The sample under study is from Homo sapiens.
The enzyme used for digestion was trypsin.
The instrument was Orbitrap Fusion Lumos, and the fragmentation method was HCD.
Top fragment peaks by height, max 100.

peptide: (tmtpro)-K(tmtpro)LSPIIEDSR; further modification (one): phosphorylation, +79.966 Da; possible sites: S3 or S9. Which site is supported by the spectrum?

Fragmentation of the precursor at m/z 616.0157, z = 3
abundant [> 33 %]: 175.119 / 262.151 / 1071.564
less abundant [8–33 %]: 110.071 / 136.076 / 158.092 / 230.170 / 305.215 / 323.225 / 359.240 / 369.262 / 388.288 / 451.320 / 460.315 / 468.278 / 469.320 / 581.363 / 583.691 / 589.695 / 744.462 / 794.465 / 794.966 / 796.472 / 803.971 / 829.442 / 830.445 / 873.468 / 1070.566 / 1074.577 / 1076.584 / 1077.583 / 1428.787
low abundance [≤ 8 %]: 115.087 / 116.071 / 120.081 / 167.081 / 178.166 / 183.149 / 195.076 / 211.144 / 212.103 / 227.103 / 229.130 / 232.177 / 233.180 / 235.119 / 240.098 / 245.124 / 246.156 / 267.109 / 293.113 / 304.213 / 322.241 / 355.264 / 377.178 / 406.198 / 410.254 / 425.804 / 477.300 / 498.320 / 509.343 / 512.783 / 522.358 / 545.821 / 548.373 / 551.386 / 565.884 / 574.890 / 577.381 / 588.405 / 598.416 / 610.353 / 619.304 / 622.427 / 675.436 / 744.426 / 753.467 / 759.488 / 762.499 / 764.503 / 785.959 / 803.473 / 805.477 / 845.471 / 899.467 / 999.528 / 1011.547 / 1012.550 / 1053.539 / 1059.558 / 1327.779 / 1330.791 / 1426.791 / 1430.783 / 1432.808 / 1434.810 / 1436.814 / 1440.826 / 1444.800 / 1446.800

Modification at S3 explains y2 at 262.151, y3 at 377.178 and y7 at 829.442; modification at S9 does not. So it is S3: (tmtpro)-K(tmtpro)LS(ph)PIIEDSR.

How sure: very strong, 99%
Fragment assignments:
m/z 262.151: y2
m/z 175.119: y1
m/z 305.215: intact tag
m/z 829.442: y7
m/z 460.315: b3-H3PO4 2+
m/z 158.092: y1-NH3
m/z 369.262: b1 2+
m/z 245.124: y2-NH3
m/z 377.178: y3
m/z 425.804: b2 2+
m/z 1011.547: y9-H3PO4
m/z 619.304: y5